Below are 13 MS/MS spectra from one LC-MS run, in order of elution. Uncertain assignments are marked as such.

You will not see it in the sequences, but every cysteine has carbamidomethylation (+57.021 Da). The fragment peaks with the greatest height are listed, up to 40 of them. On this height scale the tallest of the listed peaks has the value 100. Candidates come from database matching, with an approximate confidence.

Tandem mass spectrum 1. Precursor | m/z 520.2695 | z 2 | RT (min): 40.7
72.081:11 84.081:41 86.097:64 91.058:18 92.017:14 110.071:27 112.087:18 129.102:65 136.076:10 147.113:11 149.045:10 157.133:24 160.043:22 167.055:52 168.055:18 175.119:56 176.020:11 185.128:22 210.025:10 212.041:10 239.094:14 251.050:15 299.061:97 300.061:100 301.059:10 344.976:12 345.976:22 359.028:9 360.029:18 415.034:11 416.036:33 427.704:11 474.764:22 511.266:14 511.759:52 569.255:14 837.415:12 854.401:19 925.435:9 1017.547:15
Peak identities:
mz,ion
84.08,immonium K-NH3
86.10,immonium L/I
112.09,immonium R-NH3
175.12,y1
511.27,precursor-H2O 2+
511.76,precursor-NH3 2+
ID: KICELQAR plus a sodium ion in place of a proton (+21.982 Da), site not determined 0.20 / LASDDFRSK isolated at M+1 0.10
More than one peptide fits the precursor and some of the fragments.

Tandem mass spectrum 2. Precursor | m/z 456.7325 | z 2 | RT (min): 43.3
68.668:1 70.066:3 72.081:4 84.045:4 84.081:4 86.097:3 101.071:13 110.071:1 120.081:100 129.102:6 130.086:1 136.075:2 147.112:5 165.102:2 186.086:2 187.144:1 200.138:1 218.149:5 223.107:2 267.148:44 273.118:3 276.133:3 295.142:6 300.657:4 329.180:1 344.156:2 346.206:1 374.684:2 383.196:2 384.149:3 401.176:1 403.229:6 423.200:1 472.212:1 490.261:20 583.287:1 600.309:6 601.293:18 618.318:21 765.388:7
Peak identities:
mz,ion
84.05,immonium Q-NH3
84.08,immonium K-NH3
101.07,immonium Q
120.08,immonium F
129.10,y1-H2O
130.09,y1-NH3
147.11,y1
186.09,internal-GQ
200.14,y2-H2O
218.15,y2
267.15,a2
273.12,internal-QSG
276.13,internal-FQ
295.14,b2
300.66,y6-H2O 2+
329.18,y3-NH3
344.16,internal-SGQA
346.21,y3
374.68,y7-NH3 2+
383.20,y7 2+
401.18,internal-QSGQ
403.23,y4
423.20,b3
490.26,y5
600.31,y6-H2O
601.29,y6-NH3
618.32,y6
765.39,y7
ID: FFQSGQAK 0.99
Molecular formula: C42H61N11O12; Bonds covered: 7 of 7

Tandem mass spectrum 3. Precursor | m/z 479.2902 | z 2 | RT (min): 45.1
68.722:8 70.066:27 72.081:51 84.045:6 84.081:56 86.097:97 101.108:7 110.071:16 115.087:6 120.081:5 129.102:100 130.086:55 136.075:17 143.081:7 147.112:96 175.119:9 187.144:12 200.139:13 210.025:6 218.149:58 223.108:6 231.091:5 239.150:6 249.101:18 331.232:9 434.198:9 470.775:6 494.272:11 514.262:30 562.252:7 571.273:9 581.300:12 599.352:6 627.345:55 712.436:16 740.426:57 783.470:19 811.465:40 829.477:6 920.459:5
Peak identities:
mz,ion
72.08,immonium V
84.05,immonium E-H2O
84.08,immonium K-NH3
86.10,immonium L/I
101.11,immonium K
129.10,y1-H2O
130.09,y1-NH3
147.11,y1
200.14,y2-H2O
218.15,y2
239.15,b2-NH3
331.23,y3
470.78,precursor-NH3 2+
514.26,b4
599.35,a5
627.35,b5
712.44,a6
740.43,b6
783.47,a7
811.47,b7
ID: VREEILAK 0.70

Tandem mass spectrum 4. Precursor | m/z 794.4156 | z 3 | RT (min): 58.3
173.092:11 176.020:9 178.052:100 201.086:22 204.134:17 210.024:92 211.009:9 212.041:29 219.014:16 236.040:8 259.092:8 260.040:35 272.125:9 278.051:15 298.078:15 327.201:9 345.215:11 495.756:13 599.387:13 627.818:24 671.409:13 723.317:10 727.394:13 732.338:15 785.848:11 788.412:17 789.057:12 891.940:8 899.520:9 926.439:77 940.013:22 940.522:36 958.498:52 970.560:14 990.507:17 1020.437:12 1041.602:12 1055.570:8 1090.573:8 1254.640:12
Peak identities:
mz,ion
173.09,a2
201.09,b2
204.13,y2
272.13,b3
599.39,y6
627.82,y12 2+
727.39,y14 2+
788.41,precursor-NH3 3+
940.01,y18 2+
940.52,y18 2+ isotope
1090.57,y21 2+
1254.64,y12
ID: AEATEPLKSAKPGQEEDGPLKGK isolated at M+1 0.90
Molecular formula: C102H170N28O37; Bonds covered: 7 of 22

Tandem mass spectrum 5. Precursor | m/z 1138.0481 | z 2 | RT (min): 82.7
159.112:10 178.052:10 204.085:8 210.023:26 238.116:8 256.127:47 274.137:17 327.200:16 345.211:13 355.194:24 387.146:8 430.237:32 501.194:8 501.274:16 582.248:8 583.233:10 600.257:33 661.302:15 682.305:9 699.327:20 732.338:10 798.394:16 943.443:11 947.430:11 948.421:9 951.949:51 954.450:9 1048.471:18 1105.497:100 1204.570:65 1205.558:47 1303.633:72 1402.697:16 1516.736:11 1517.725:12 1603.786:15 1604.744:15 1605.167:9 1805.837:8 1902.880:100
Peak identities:
mz,ion
159.11,a2
256.13,b3-H2O
274.14,b3
355.19,b4-H2O
430.24,y4
501.27,y5
600.26,internal-PSNSN(deam)V
661.30,y6
732.34,y7
943.44,y19-NH3 2+
947.43,y9
951.95,y19 2+
954.45,b10-H2O
1048.47,y10
1105.50,y11
1204.57,y12
1303.63,y13
1402.70,y14
1517.73,y15
1604.74,y16
1805.84,y18
1902.88,y19
ID: VSSVPSNSN(deam)VVVGTTNACAPSAR 0.80 / VSSVPSN(deam)SNVVVGTTNACAPSAR 0.20
Localization is not certain.
Taxon: Homo sapiens

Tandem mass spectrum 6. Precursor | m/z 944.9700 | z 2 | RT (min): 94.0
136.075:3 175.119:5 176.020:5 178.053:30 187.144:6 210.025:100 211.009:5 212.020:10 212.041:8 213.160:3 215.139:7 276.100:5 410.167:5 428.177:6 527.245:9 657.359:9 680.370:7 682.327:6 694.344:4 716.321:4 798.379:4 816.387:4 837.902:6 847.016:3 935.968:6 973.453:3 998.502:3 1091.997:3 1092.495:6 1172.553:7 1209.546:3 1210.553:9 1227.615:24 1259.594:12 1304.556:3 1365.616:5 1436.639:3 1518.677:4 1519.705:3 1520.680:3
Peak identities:
mz,ion
136.08,immonium Y
175.12,y1
187.14,a2
215.14,b2
694.34,y12 2+
798.38,y6
837.90,y15 2+
935.97,precursor-H2O 2+
998.50,y8
1172.55,y10
1259.59,y11
ID: TLTADKSSSTVYMELSR 0.90
Molecular formula: C79H133N21O30S; Bonds covered: 7 of 16

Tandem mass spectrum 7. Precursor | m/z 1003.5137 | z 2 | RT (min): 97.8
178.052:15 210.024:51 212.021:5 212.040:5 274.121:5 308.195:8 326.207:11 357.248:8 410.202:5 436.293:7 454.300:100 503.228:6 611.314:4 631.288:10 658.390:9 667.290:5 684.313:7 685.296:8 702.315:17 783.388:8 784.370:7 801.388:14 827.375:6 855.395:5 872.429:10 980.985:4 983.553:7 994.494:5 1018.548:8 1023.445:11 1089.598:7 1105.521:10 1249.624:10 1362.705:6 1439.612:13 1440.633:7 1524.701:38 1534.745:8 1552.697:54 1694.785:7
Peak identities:
mz,ion
308.20,internal-IPP
357.25,y3
436.29,y4-H2O
454.30,y4
983.55,y10
994.49,precursor-H2O 2+
1023.45,b8
1439.61,b13
1524.70,a14
1552.70,b14
ID: TMNEIYRN(deam)GSSANIPPLK 0.55

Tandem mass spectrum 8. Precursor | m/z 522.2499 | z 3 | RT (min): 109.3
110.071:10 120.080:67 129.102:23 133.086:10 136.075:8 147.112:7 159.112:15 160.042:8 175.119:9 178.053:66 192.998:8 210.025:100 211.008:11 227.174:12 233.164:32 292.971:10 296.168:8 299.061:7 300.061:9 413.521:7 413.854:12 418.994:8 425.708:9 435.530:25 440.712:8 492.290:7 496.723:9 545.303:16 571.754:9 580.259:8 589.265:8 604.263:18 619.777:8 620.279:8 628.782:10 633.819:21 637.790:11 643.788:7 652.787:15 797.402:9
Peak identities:
mz,ion
120.08,immonium F
175.12,y1
233.16,a2
435.53,y12 3+
545.30,y5
604.26,y11 2+
643.79,y12-H2O 2+
652.79,y12 2+
ID: LFPPDDSPLPVSSR and a calcium ion in place of two protons (+37.947 Da), position not fixed by the fragments 0.40

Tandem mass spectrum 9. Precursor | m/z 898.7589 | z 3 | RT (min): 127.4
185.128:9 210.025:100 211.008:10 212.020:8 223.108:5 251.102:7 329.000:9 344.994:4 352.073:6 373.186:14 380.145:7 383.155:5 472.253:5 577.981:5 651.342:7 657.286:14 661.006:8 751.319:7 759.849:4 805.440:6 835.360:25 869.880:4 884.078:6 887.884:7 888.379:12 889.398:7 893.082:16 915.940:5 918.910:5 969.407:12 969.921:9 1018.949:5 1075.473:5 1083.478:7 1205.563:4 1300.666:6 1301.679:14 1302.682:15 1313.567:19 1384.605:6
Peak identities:
mz,ion
185.13,b2
373.19,internal-PFQ
472.25,internal-PFQV
657.29,y11 2+
751.32,y6
835.36,y14-H2O 2+
887.88,y15 2+
888.38,y7
893.08,precursor-NH3 3+
969.41,y16 2+
1018.95,y17 2+
1313.57,y11
1384.61,y12
ID: IATPFQVYSW(ox)TAPQAEHAMDCVR 0.40

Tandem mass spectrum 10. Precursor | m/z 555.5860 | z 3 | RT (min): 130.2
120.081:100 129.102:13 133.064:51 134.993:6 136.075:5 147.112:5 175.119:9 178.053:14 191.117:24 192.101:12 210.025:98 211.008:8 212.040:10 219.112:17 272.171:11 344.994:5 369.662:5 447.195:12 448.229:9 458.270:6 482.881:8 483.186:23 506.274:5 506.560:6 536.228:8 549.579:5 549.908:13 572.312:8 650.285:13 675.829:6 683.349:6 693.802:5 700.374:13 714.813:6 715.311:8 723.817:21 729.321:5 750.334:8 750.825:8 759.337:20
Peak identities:
mz,ion
120.08,immonium F
175.12,y1
191.12,a2
219.11,b2
272.17,y2
458.27,y4
482.88,y12 3+
506.56,y13 3+
536.23,y9 2+
549.58,precursor-H2O 3+
549.91,precursor-NH3 3+
572.31,y5
650.29,y11 2+
683.35,y6-NH3
700.37,y6
714.81,y12-H2O 2+
715.31,y12-NH3 2+
723.82,y12 2+
750.33,y13-H2O 2+
750.83,y13-NH3 2+
759.34,y13 2+
ID: FAFVEFADQNSVPR with a calcium ion in place of two protons (+37.947 Da); the site is not settled 0.90

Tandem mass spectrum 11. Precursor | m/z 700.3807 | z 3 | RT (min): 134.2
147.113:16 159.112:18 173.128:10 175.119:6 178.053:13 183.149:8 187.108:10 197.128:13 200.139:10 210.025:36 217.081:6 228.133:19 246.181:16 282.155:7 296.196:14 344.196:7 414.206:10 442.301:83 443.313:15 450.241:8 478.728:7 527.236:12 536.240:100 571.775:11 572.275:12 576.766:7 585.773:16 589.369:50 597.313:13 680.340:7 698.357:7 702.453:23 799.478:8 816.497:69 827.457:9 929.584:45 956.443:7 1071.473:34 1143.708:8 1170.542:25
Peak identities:
mz,ion
147.11,y1
173.13,y3 2+
197.13,internal-PV
200.14,internal-LN-CO
228.13,internal-LN
246.18,y2
282.16,b2
296.20,internal-PVV
344.20,internal-FPV
414.21,b7 2+
442.30,y4
450.24,b4
478.73,b8 2+
527.24,b9-H2O 2+
536.24,b9 2+
576.77,b10-H2O 2+
585.77,b10 2+
589.37,y5
597.31,b5
698.36,b6
702.45,y6
816.50,y7
929.58,y8
956.44,b8
1071.47,b9
1170.54,b10
ID: H(ox)KPAFTEEDVLNIFPVVK 0.65

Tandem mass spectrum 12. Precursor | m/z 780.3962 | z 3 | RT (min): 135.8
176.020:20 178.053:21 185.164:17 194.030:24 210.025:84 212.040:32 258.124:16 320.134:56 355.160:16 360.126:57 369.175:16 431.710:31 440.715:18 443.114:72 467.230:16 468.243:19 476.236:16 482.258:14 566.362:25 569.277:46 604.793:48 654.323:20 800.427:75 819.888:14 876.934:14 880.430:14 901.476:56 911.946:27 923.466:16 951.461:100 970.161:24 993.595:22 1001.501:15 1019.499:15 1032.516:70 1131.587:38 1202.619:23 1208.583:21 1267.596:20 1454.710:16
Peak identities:
mz,ion
258.12,internal-AW
355.16,internal-PQE
431.71,b9-H2O 2+
440.72,b9 2+
467.23,b10-H2O 2+
468.24,internal-PQEL
476.24,b10 2+
569.28,b11 2+
604.79,b12 2+
654.32,b13 2+
800.43,y6
880.43,b9
901.48,y7
923.47,a10
951.46,b10
1032.52,y8
1131.59,y9
1202.62,y10
1208.58,b12
ID: RPPGAADNTAWAVMTPQELWK 0.90
Molecular formula: C105H159N29O30S; Bonds covered: 7 of 20

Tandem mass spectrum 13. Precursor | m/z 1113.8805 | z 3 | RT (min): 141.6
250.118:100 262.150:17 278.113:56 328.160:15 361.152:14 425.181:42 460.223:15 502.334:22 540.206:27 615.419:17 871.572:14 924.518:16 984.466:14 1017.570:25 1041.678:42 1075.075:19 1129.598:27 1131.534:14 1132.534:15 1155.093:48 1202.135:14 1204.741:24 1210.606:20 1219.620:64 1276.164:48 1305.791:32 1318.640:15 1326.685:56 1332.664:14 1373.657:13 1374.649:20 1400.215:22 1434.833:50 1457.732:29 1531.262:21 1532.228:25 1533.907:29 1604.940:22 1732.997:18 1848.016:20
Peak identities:
mz,ion
250.12,a2
278.11,b2
425.18,b3
502.33,y4
540.21,b4
615.42,y5
871.57,y7
924.52,y16 2+
1017.57,y18 2+
1041.68,y9
1075.08,y19 2+
1155.09,y20 2+
1204.74,y10
1210.61,y21-H2O 2+
1219.62,y21 2+
1276.16,y22 2+
1305.79,y11
1326.69,y23 2+
1400.22,y24 2+
1434.83,y12
1457.73,y25 2+
1531.26,y26 2+
1533.91,y13
1604.94,y14
1733.00,y15
1848.02,y16
ID: NYFDFTLECDSVDQAVETYGLQKITLLR isolated at M+1 0.99
Molecular formula: C149H228N36O49S; Bonds covered: 20 of 27; Taxon: Mus musculus

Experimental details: Organisms in this study: Homo sapiens and Mus musculus. Proteins were subjected to digestion with trypsin. Spectra were acquired on Q Exactive.